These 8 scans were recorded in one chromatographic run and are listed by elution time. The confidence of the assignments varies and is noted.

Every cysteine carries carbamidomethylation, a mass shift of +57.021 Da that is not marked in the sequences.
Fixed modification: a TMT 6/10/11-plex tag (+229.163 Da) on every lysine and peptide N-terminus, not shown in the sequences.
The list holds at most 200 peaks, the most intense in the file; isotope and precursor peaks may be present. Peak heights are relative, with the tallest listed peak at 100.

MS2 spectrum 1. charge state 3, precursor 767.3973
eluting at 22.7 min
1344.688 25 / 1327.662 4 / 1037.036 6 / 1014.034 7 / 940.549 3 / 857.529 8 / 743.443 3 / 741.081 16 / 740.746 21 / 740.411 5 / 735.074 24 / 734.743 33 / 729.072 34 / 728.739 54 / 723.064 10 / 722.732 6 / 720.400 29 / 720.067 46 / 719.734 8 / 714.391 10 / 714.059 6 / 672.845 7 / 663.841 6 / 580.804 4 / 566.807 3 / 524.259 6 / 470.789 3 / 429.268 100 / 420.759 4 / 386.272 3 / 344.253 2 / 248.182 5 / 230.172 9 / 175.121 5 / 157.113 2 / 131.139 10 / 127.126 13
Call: RQEMESGITT[Phospho]PPKMR as its M+1 isotope, 85%; none of these, 15%
Modifications: phosphorylation on T10 | Backbone bonds with an ion: 5 of 14
Peak assignments: {"175.12": "y1", "857.53": "y5", "429.27": "y5²⁺", "386.27": "b1", "524.26": "b7²⁺", "580.80": "b8²⁺", "743.44": "y4-NH3", "420.76": "y5-NH3²⁺", "470.79": "y6-H3PO4²⁺", "714.39": "y11-H3PO4²⁺", "1344.69": "b10-H3PO4", "672.85": "b10-H3PO4²⁺", "230.17": "whole tag", "127.13": "tag reporter", "131.14": "tag reporter"}

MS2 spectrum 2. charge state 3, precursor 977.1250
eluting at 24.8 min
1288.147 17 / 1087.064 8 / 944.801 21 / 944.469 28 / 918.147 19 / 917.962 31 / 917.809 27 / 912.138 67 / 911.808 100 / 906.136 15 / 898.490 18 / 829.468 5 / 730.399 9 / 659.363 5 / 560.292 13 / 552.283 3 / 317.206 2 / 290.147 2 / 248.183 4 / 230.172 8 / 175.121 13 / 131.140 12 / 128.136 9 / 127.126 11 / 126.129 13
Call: SQDVAVS[Phospho]PQQQQCS[Phospho]KSYVDR as its M+1 isotope, 45%; SQDVAVS[Phospho]PQQQQCSKS[Phospho]YVDR as its M+1 isotope, 40%
Peak assignments, assuming the first: {"175.12": "y1", "290.15": "y2", "552.28": "y4", "317.21": "b1", "560.29": "b3", "659.36": "b4", "730.40": "b5", "829.47": "b6", "917.96": "y13-H3PO4²⁺", "898.49": "b7-H3PO4", "230.17": "whole tag", "126.13": "tag reporter", "127.13": "tag reporter", "128.14": "tag reporter", "131.14": "tag reporter"}

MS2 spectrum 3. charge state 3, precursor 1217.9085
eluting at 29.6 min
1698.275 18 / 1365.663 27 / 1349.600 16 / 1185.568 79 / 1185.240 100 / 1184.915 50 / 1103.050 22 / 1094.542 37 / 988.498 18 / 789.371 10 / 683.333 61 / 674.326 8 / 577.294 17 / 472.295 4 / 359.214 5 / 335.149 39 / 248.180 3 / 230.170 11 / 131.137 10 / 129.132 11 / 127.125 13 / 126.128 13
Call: ELSQCNCIDLSKS[Phospho]PDPDKSTGTDCR as its M+1 isotope, 80%; ELSQCNCIDLS[Phospho]KSPDPDKSTGTDCR as its M+1 isotope, 5%
Peak assignments, assuming the first: {"335.15": "y2", "577.29": "y8²⁺", "1365.66": "y10", "683.33": "y10²⁺", "789.37": "y12²⁺", "359.21": "b1", "472.30": "b2", "1349.60": "b9", "674.33": "y10-H2O²⁺", "988.50": "b13-H3PO4²⁺", "1094.54": "b15-H3PO4²⁺", "1184.92": "p-H3PO4³⁺", "230.17": "whole tag", "126.13": "tag reporter", "127.13": "tag reporter", "129.13": "tag reporter", "131.14": "tag reporter", "1185.24": "p-H3PO4³⁺ 13C", "1185.57": "p-H3PO4³⁺ 13C2"}

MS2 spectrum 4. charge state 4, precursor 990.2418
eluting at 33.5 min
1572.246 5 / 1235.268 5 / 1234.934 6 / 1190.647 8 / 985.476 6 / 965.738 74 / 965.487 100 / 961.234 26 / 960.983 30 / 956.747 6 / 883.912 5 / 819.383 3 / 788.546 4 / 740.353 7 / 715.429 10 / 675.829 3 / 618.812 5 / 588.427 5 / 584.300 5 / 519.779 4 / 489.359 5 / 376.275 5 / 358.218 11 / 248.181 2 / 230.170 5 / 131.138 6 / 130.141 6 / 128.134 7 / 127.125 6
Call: TRLDHGEES[Phospho]NESAESSSNWEKQESIVLK as its M+1 isotope, 75%; TRLDHGEES[Phospho]NESAESSSN[Deamidated]WEKQESIVLK, 10%; none of these, 15%
Peak assignments, assuming the first: {"376.28": "y1", "489.36": "y2", "588.43": "y3", "788.55": "y5", "1190.65": "y17²⁺", "715.43": "b4", "358.22": "b4²⁺", "519.78": "b7²⁺", "584.30": "b8²⁺", "618.81": "b9-H3PO4²⁺", "675.83": "b10-H3PO4²⁺", "740.35": "b11-H3PO4²⁺", "819.38": "b13-H3PO4²⁺", "883.91": "b14-H3PO4²⁺", "230.17": "whole tag", "127.13": "tag reporter", "128.13": "tag reporter", "130.14": "tag reporter", "131.14": "tag reporter"}

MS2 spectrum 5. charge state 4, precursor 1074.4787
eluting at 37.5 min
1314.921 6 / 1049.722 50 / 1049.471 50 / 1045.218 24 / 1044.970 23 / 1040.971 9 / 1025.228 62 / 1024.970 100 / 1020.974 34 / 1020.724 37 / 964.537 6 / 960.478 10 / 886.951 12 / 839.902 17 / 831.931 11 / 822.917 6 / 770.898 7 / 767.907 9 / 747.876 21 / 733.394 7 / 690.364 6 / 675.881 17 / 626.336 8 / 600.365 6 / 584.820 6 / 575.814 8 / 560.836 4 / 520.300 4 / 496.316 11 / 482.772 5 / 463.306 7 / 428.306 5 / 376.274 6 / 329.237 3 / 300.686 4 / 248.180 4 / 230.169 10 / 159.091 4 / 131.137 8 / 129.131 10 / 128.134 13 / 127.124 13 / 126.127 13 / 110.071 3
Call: RSTGVSFWTQDS[Phospho]DEN[Deamidated]EQEQQS[Phospho]DTEEGSNKK, 45%; RSTGVSFWTQDS[Phospho]DENEQEQQS[Phospho]DTEEGSNKK as its M+1 isotope, 15%; RSTGVSFWTQDS[Phospho]DENEQ[Deamidated]EQQS[Phospho]DTEEGSNKK, 15%; RSTGVSFWTQDS[Phospho]DENEQEQ[Deamidated]QS[Phospho]DTEEGSNKK, 10%; none of these, 15%
Peak assignments, assuming the first: {"376.27": "y1", "496.32": "y5²⁺", "560.84": "y6²⁺", "675.88": "y8²⁺", "733.39": "y9²⁺", "964.54": "b7", "482.77": "b7²⁺", "575.81": "b8²⁺", "626.34": "b9²⁺", "690.36": "b10²⁺", "747.88": "b11²⁺", "767.91": "y10-H3PO4²⁺", "831.93": "y11-H3PO4²⁺", "960.48": "y13-H3PO4²⁺", "839.90": "b13-H3PO4²⁺", "159.09": "immonium W", "230.17": "whole tag", "126.13": "tag reporter", "127.12": "tag reporter", "128.13": "tag reporter", "129.13": "tag reporter", "131.14": "tag reporter"}

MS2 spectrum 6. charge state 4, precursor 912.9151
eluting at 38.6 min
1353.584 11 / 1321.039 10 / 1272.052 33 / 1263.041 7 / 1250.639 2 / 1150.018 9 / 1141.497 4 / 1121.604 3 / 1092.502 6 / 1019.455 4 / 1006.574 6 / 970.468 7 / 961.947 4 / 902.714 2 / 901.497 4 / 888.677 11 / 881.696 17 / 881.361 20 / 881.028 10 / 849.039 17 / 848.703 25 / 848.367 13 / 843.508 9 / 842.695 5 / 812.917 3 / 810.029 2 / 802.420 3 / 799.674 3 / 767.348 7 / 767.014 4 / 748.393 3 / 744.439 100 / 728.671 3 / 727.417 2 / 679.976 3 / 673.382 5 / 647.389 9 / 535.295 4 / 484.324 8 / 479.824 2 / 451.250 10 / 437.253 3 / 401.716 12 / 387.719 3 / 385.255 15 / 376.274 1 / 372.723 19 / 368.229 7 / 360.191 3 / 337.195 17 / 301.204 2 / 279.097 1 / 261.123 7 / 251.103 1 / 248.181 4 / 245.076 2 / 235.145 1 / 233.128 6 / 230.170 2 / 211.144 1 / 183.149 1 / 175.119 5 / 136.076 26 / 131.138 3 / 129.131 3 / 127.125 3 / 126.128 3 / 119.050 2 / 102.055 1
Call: ARTDEVPAGGS[Phospho]RSEAEDEDDEDYVPYVPLR as its M+2 isotope, 55%; ARTDEVPAGGSRS[Phospho]EAEDEDDEDYVPYVPLR as its M+2 isotope, 45%
Peak assignments, assuming the first: {"175.12": "y1", "385.26": "y3", "484.32": "y4", "647.39": "y5", "744.44": "y6", "372.72": "y6²⁺", "843.51": "y7", "1006.57": "y8", "1121.60": "y9", "1250.64": "y10", "301.20": "b1", "673.38": "b4", "337.20": "b4²⁺", "802.42": "b5", "401.72": "b5²⁺", "901.50": "b6", "451.25": "b6²⁺", "535.30": "b8²⁺", "961.95": "b16²⁺", "1019.46": "b17²⁺", "679.98": "b17³⁺", "1141.50": "b19²⁺", "799.67": "b20³⁺", "1321.04": "b22²⁺", "881.03": "b22³⁺", "368.23": "y3-NH3", "727.42": "y6-NH3", "748.39": "b13-H3PO4²⁺", "812.92": "b14-H3PO4²⁺", "970.47": "b17-H3PO4²⁺", "1092.50": "b19-H3PO4²⁺", "1150.02": "b20-H3PO4²⁺", "1272.05": "b22-H3PO4²⁺", "1353.58": "b23-H3PO4²⁺", "183.15": "int PL-CO", "211.14": "int PL", "233.13": "int PY-CO", "245.08": "int DE", "251.10": "int DY-CO", "261.12": "int PY", "279.10": "int DY", "360.19": "int YVP", "102.06": "immonium E", "136.08": "immonium Y", "230.17": "whole tag", "126.13": "tag reporter", "127.13": "tag reporter", "129.13": "tag reporter", "131.14": "tag reporter", "881.36": "b22³⁺ 13C", "881.70": "b22³⁺ 13C2"}

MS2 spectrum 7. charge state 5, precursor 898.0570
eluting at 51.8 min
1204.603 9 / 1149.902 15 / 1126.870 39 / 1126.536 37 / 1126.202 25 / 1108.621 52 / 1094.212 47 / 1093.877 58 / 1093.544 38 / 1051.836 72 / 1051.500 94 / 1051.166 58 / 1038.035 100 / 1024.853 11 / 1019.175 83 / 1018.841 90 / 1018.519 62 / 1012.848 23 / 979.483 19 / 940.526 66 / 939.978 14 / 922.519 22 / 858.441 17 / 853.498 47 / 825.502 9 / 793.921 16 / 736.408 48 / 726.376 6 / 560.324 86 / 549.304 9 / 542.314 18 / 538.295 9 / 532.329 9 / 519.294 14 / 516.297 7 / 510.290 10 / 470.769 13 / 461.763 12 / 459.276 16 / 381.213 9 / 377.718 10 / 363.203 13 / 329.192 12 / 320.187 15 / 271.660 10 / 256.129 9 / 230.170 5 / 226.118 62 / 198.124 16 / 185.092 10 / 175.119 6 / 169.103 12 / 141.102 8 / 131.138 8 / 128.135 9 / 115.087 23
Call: TQTPPVSPAPQPTEERLPSS[Phospho]PVYEDAASFKAELSYR as its M+2 isotope, 75%; TQTPPVSPAPQPTEERLPS[Phospho]SPVYEDAASFKAELSYR as its M+2 isotope, 5%; none of these, 20%
Peak assignments, assuming the first: {"175.12": "y1", "538.30": "y4", "736.41": "y11²⁺", "793.92": "y12²⁺", "858.44": "y13²⁺", "939.98": "y14²⁺", "1038.04": "y16²⁺", "1051.17": "y25³⁺", "1126.20": "y27³⁺", "1149.90": "y28³⁺", "459.28": "b2", "560.32": "b3", "853.50": "b6", "940.53": "b7", "1108.62": "b9", "542.31": "b3-H2O", "922.52": "b7-H2O", "532.33": "a3", "825.50": "a6", "185.09": "int SP", "198.12": "int PQ-CO", "226.12": "int PQ", "256.13": "int SPA", "381.21": "int PPVS", "549.30": "int PPVSPA", "726.38": "int PTEERL", "230.17": "whole tag", "128.14": "tag reporter", "131.14": "tag reporter", "1051.50": "y25³⁺ 13C", "1051.84": "y25³⁺ 13C2", "1126.54": "y27³⁺ 13C", "1126.87": "y27³⁺ 13C2"}

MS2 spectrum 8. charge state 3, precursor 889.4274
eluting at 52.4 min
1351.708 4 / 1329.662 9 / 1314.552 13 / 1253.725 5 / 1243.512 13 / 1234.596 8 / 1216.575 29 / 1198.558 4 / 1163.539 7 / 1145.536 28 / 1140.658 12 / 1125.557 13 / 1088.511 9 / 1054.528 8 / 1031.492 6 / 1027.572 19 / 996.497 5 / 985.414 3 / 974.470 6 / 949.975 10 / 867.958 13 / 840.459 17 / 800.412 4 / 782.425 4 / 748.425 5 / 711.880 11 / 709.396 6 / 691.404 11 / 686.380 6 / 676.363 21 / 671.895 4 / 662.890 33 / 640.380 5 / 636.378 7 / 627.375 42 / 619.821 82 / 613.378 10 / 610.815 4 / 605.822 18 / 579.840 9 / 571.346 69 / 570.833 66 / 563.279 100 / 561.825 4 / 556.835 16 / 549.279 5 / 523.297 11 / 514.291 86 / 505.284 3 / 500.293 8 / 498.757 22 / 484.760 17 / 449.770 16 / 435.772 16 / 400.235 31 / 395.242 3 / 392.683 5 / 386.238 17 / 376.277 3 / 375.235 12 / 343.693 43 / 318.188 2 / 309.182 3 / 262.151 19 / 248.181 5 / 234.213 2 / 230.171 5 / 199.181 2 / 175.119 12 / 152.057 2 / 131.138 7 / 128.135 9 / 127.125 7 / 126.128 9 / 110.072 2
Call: SRSGS[Phospho]IVELIAGGGSSCS[Phospho]PVLSR as its M+1 isotope, 80%; S[Phospho]RSGSIVELIAGGGSSCS[Phospho]PVLSR as its M+1 isotope, 15%
Peak assignments, assuming the first: {"175.12": "y1", "262.15": "y2", "375.24": "y3", "985.41": "y8", "1243.51": "y12", "1314.55": "y13", "309.18": "b4²⁺", "392.68": "b5²⁺", "498.76": "b7²⁺", "1125.56": "b8", "563.28": "b8²⁺", "619.82": "b9²⁺", "1351.71": "b10", "676.36": "b10²⁺", "711.88": "b11²⁺", "640.38": "y6-H3PO4", "800.41": "y7-H3PO4", "974.47": "y9-H3PO4", "1031.49": "y10-H3PO4", "1088.51": "y11-H3PO4", "1145.54": "y12-H3PO4", "1216.58": "y13-H3PO4", "1329.66": "y14-H3PO4", "686.38": "b5-H3PO4", "343.69": "b5-H3PO4²⁺", "400.24": "b6-H3PO4²⁺", "449.77": "b7-H3PO4²⁺", "1027.57": "b8-H3PO4", "514.29": "b8-H3PO4²⁺", "1140.66": "b9-H3PO4", "570.83": "b9-H3PO4²⁺", "610.82": "b9-H2O²⁺", "627.38": "b10-H3PO4²⁺", "662.89": "b11-H3PO4²⁺", "691.40": "b12-H3PO4²⁺", "748.43": "b14-H3PO4²⁺", "230.17": "whole tag", "126.13": "tag reporter", "127.13": "tag reporter", "128.14": "tag reporter", "131.14": "tag reporter"}

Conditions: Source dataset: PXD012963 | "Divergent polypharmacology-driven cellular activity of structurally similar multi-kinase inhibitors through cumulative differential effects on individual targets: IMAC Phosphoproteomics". The sample was sourced from Homo sapiens. The study compares two structurally related multi-kinase inhibitors, foretinib and cabozantinib, in lung cancer cells to explain their different anticancer activity. This dataset holds IMAC phosphoproteomics of H1155 cells treated with either drug or DMSO in duplicate, with all six samples combined in one TMT 6-plex pool and split into fractions. Sample conditions: strain: NCI-H1155; material: cells; health: lung cancer cell line; dose: 1 µM; time: 3 h; extract: IMAC phosphopeptide enrichment; tmt channels: DMSO vehicle, foretinib, cabozantinib (duplicates each). Digestion: trypsin. Spectra were acquired on Q Exactive.